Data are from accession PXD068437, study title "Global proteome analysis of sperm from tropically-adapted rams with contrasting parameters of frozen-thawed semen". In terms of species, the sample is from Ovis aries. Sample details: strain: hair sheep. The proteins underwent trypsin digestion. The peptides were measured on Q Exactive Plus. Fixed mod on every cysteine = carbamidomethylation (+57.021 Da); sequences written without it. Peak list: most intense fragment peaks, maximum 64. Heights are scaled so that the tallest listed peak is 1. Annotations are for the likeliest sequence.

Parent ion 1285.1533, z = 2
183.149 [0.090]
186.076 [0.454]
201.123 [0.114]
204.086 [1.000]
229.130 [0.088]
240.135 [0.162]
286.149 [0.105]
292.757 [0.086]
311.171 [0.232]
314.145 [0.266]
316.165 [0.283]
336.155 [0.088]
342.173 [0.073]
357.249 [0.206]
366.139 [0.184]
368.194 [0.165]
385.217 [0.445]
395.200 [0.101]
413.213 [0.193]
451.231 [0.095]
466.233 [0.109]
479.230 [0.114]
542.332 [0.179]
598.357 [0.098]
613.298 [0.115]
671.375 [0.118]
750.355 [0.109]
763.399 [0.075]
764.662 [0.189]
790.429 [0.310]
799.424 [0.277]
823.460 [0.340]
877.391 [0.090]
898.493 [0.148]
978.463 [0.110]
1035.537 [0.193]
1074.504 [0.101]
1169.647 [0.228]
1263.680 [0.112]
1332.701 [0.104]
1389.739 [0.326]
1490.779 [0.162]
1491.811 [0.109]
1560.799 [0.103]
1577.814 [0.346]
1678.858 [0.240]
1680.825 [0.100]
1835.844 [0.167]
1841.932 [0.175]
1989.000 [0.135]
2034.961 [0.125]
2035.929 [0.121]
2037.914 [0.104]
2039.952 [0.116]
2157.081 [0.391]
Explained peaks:
357.249 y3 +PIK
542.332 y6 +GGA
671.375 y7 +E
799.424 y8 +Q
898.493 y9 +V
1169.647 y12 +GTL
1332.701 y13 +Y
1389.739 y14 +G
1490.779 y15 +T
1577.814 y16 +S
1678.858 y17 +T
1841.932 y18 +Y
1989.000 y19 +F
2157.081 y21 +PA
314.145 b5
413.213 b6 +V
1560.799 y16-NH3
395.200 b6-H2O
286.149 a5
385.217 a6
316.165 int(PAF)
479.230 int(PAFY)
Shortlist: {"AGGAGVPAFYTSTGYGTLVQEGGAPIK": "confident, 99%"}
Modified residues: none | Chemical formula: C116H177N29O37 | Precursor mass error: +2.3 ppm | Intensity explained: 45% | Bond coverage: 15 of 26 | Stretches of unproven order: A1-G5, P7-A8, G16-L18, G22-A24, P25-K27